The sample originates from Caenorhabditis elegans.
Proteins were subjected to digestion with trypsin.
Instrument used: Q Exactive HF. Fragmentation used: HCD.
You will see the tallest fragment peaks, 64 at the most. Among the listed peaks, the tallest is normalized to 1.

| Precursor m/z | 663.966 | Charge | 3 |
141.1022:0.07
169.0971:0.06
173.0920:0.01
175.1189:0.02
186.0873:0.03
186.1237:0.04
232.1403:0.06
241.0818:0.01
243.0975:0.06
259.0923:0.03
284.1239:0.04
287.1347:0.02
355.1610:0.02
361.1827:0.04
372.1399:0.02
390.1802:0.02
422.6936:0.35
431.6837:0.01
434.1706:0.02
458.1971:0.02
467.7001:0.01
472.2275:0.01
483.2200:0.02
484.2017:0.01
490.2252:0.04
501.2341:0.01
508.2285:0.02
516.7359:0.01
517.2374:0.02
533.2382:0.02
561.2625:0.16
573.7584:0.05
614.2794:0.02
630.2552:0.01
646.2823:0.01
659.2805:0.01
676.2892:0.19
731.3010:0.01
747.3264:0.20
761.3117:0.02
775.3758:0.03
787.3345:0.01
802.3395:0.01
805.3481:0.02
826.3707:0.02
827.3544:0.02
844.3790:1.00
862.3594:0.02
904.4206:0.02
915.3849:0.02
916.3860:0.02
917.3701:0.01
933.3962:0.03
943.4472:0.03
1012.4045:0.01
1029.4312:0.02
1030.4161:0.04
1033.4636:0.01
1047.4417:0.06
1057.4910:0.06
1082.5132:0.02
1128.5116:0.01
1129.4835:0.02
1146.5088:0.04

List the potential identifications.
[Acetyl]-AEEK[GG]M[Oxidation]TANVPADAEEGR (prob. 99%)

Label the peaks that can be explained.
844.38 -> y8; 422.69 -> y8 2+; 747.33 -> y7; 676.29 -> y6; 561.26 -> y5; 141.10 -> int(PA-CO); 169.10 -> int(PA); 1047.44 -> b8; 1057.49 -> y10; 243.10 -> b2; 232.14 -> y2; 573.76 -> b9 2+; 1030.42 -> b8-NH3; 284.12 -> int(PAD); 361.18 -> y3; 490.23 -> y4; 1146.51 -> b9; 259.09 -> int(EE); 933.40 -> b7; 943.45 -> y9; 186.09 -> int(AN); 1029.43 -> b8-H2O; 614.28 -> b4; 827.35 -> y8-NH3; 862.36 -> b6; 1129.48 -> b9-NH3; 390.18 -> int(K[GG]M[Oxidation]); 175.12 -> y1; 287.13 -> int(TAN); 761.31 -> b5; 434.17 -> int(M[Oxidation]TAN); 458.20 -> b7-H2O 2+; 355.16 -> int(PADA); 826.37 -> y8-H2O; 372.14 -> b3; 915.38 -> b7-H2O; 1082.51 -> b9-CH4SO; 173.09 -> int(TA); 241.08 -> int(EE-H2O); 484.20 -> int(PADAE); 472.23 -> y9 2+; 431.68 -> b6 2+

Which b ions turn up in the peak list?
b2, b3, b4, b5, b6, b7, b8 and b9.